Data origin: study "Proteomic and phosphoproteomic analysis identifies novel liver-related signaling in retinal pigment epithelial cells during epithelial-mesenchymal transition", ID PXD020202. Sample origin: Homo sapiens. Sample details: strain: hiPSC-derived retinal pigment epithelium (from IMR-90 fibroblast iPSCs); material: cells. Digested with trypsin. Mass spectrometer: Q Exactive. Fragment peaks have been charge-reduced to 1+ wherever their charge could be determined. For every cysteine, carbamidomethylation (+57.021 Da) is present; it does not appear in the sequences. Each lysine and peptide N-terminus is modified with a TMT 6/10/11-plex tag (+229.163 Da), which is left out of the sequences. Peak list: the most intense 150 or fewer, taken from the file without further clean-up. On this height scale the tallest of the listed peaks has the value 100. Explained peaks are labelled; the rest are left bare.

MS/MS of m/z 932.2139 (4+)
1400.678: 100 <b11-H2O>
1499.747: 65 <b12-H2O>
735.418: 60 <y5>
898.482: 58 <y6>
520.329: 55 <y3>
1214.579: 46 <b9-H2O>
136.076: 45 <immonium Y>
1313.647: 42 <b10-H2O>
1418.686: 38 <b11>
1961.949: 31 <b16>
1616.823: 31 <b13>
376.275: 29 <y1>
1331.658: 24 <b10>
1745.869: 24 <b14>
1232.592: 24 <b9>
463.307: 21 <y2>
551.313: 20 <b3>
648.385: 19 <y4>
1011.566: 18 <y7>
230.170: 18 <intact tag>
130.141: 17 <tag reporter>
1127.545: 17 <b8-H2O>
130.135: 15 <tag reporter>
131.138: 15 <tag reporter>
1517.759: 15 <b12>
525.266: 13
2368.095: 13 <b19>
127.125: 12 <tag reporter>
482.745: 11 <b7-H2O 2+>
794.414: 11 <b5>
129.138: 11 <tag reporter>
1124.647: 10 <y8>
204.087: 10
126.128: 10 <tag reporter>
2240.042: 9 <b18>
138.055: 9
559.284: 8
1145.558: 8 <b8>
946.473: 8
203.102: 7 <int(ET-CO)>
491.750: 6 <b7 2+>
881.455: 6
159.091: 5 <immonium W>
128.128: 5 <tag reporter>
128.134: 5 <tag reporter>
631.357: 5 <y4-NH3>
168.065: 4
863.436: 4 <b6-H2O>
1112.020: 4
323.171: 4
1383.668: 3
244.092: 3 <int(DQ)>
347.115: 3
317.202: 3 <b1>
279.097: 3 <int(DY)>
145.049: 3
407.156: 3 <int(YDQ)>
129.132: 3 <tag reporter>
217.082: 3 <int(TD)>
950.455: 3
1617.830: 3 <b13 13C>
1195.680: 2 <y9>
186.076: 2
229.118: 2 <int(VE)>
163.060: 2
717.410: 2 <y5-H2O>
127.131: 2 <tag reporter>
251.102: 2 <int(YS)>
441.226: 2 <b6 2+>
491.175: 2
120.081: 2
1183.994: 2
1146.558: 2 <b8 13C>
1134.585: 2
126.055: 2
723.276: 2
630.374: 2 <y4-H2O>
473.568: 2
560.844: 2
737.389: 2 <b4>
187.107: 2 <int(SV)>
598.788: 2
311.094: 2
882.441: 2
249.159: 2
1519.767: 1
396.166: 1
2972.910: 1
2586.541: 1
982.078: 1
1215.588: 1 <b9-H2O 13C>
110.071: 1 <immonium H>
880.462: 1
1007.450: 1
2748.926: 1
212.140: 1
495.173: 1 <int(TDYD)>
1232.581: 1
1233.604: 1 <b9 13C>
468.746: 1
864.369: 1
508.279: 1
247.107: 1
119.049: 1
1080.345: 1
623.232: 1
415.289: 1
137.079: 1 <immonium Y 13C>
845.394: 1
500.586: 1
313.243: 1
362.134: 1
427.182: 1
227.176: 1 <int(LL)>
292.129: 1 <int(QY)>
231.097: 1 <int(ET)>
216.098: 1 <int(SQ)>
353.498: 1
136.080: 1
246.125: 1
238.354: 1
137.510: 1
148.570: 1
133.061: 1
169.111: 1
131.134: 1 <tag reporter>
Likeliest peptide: SPHWGSTYSVSVVETDYDQYALLYSQGSK - very high, 99%
Mods: only the fixed ones
Elemental formula: C163[13C]8H251N37[15N]2O54
Error: -1.0 ppm
Matched intensity: 88%
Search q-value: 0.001
From protein: Prostaglandin-H2 D-isomerase (PTGDS, P41222)
Protein positions: 109-137
Protein's organism: Homo sapiens
Observed mass: 3724.826 Da